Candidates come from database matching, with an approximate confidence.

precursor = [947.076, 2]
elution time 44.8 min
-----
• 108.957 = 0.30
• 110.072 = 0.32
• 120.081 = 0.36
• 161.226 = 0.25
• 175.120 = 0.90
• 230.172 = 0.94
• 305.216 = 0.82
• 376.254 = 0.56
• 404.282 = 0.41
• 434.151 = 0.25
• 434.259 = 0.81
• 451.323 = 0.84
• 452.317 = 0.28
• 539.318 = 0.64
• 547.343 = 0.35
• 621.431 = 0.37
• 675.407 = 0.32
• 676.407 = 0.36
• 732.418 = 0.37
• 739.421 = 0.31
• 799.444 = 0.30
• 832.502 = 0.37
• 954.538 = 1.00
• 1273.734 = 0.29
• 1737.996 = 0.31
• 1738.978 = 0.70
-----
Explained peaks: y1 = 451.32, y3 = 621.43, b1 = 434.26, b2 = 547.34, b3 = 675.41, b4 = 732.42, y5-NH3 = 832.50, cleaved tag = 305.22
Proposed peptide: [TMTpro]-ELQGVNVIDAVK[TMTpro]
Probability: 99%
Modified residues: a TMTpro tag on the N-terminus and a TMTpro tag on K12
Chemical formula: C72[13C]14H147N17[15N]4O25
Monoisotopic mass: 1892.1228 Da
Matched intensity: 33%
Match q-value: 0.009
From protein: Leucine-rich repeat transmembrane neuronal protein 3 (Lrrtm3, Q8BZ81)
Organism: Mus musculus

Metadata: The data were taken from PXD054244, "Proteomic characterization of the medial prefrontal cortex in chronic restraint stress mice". The sample was prepared from Mus musculus. Recorded for this sample: material: medial prefrontal cortex. The enzyme used for digestion was trypsin. Analysis was carried out on Orbitrap Fusion Lumos.